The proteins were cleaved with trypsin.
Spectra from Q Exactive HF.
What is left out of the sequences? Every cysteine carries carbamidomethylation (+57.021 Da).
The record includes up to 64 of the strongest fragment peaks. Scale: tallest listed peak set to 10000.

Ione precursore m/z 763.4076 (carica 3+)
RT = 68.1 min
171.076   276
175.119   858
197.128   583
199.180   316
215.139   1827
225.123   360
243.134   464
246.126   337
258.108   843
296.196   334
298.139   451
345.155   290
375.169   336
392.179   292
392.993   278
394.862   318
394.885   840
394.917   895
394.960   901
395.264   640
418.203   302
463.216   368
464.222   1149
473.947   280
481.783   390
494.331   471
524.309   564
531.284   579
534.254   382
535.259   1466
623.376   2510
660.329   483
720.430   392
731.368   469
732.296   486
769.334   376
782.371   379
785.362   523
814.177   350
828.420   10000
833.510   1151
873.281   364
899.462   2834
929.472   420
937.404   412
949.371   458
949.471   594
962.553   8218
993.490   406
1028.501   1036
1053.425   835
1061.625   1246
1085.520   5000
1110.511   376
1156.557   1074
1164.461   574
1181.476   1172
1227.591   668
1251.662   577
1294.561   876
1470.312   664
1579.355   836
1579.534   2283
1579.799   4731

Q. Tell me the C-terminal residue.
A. R (arginine).

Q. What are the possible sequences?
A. VPVVVEPIEVAAGEAPAELNER (confidence 99%)

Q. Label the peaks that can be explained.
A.
y1+	175.12
b2+	197.13
internal IE-CO	215.14
internal IE-H2O	225.12
internal IE	243.13
internal AGE	258.11
b3+	296.20
internal EAP	298.14
b4+	395.26
y3+	418.20
b5+	494.33
internal PVVVE	524.31
y4+	531.28
y10-H2O++	534.25
b6+	623.38
y5+	660.33
b7+	720.43
y6+	731.37
y7+	828.42
b8+	833.51
y8+	899.46
b9+	962.55
y9+	1028.50
b10+	1061.63
y10+	1085.52
y11+	1156.56
y12+	1227.59

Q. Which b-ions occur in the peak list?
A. b2, b3, b4, b5, b6, b7, b8, b9 and b10.

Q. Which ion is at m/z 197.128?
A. m/z: 197.128 | Ion: b2+ | Description: the first 2 residues (VP), charge 1+

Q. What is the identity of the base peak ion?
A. The ion at m/z 828.420 is y7+, corresponding to the last 7 residues (PAELNER), charge 1+.